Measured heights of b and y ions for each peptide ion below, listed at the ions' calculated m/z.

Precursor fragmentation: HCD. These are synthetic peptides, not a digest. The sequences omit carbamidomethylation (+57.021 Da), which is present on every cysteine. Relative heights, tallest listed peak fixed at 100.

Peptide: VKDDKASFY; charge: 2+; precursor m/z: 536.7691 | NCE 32
"845.368","100" y(7);
"487.235","80" y(8)++;
"182.081","45" y(1);
"973.463","24" y(8);
"329.150","18" y(2);
"891.457","18" b(8);
"228.171","15" b(2);
"730.341","14" y(6);
"744.389","11" b(7);
"615.314","9" y(5);
"657.357","7" b(6);
"446.232","5" b(8)++;
"458.225","5" b(4);
"343.198","4" b(3);
"586.320","4" b(5)

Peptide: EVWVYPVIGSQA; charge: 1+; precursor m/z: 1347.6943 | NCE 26
"671.372","100" y(7);
"514.266","46" b(4);
"834.436","38" y(8);
"415.198","28" b(3);
"677.329","23" b(5);
"475.251","17" y(5);
"986.535","16" b(8);
"774.382","9" b(6);
"873.451","6" b(7);
"1043.556","5" b(9)

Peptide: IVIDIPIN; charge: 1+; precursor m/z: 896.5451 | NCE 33
"343.198","100" y(3);
"441.271","96" b(4);
"213.160","62" b(2);
"246.145","9" y(2);
"326.244","8" b(3);
"456.282","6" y(4);
"554.355","6" b(5);
"133.061","3" y(1);
"651.408","3" b(6)

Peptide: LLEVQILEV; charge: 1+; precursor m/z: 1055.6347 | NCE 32
"356.218","100" b(3);
"583.345","94" b(5);
"227.175","62" b(2);
"696.429","50" b(6);
"455.286","49" b(4);
"809.513","9" b(7);
"360.213","5" y(3);
"247.129","4" y(2);
"601.356","4" y(5);
"938.556","4" b(8)

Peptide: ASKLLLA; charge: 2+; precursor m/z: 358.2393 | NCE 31
"400.255","100" b(4);
"513.340","74" b(5);
"203.139","30" y(2);
"287.171","21" b(3);
"159.076","12" b(2);
"557.402","10" y(5);
"626.424","4" b(6);
"644.434","4" y(6)

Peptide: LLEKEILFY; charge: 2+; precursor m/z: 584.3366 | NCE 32
"182.081","100" y(1);
"329.150","91" y(2);
"726.440","76" b(6);
"839.524","75" b(7);
"613.356","54" b(5);
"484.313","31" b(4);
"227.175","28" b(2);
"356.218","20" b(3);
"941.498","19" y(7);
"986.592","16" b(8);
"812.455","5" y(6);
"1054.582","5" y(8);
"363.723","2" b(6)++;
"420.265","1" b(7)++;
"442.234","1" y(3)

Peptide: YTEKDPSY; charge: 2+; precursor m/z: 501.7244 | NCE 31
"366.166","100" y(3);
"182.081","95" y(1);
"839.378","74" y(7);
"738.330","54" y(6);
"637.283","53" b(5);
"481.193","43" y(4);
"609.288","43" y(5);
"821.368","41" b(7);
"265.118","40" b(2);
"269.113","40" y(2);
"367.671","7" b(6)++

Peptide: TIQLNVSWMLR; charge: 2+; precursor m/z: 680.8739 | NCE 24
"1146.609","100" y(9);
"692.355","95" y(5);
"1018.550","91" y(8);
"905.466","88" y(7);
"573.808","81" y(9)++;
"343.198","60" b(3);
"215.139","49" b(2);
"791.423","36" y(6);
"605.323","25" y(4);
"419.243","20" y(3);
"456.282","19" b(4);
"175.119","15" y(1);
"669.393","15" b(6);
"570.325","13" b(5);
"288.203","10" y(2);
"630.350","3" y(10)++;
"942.504","2" b(8);
"1186.629","2" b(10)

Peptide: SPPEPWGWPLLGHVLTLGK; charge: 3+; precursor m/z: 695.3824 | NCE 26
"950.528","100" y(17)++;
"837.480","87" y(15)++;
"185.092","32" b(2);
"1147.720","29" y(11);
"411.187","17" b(4);
"574.364","14" y(11)++;
"824.499","13" y(8);
"902.001","7" y(16)++;
"937.583","6" y(9);
"282.145","5" b(3);
"418.266","4" y(4);
"788.954","4" y(14)++;
"1390.821","4" y(13);
"204.134","3" y(2);
"412.753","3" y(8)++;
"469.295","3" y(9)++;
"531.350","3" y(5);
"751.341","3" b(7);
"767.477","3" y(7);
"147.113","2" y(1);
"317.218","2" y(3);
"630.419","2" y(6);
"667.403","2" y(12)++;
"1050.667","2" y(10);
"1333.799","2" y(12);
"384.242","1" y(7)++;
"694.320","1" b(6)

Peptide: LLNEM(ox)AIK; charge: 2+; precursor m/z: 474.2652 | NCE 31
"721.355","100" y(6);
"834.439","31" y(7);
"227.175","20" b(2);
"478.269","13" y(4);
"607.312","13" y(5);
"147.113","11" y(1);
"331.234","7" y(3);
"260.197","5" y(2);
"417.723","3" y(7)++;
"617.296","3" b(5);
"688.333","3" b(6);
"341.218","2" b(3)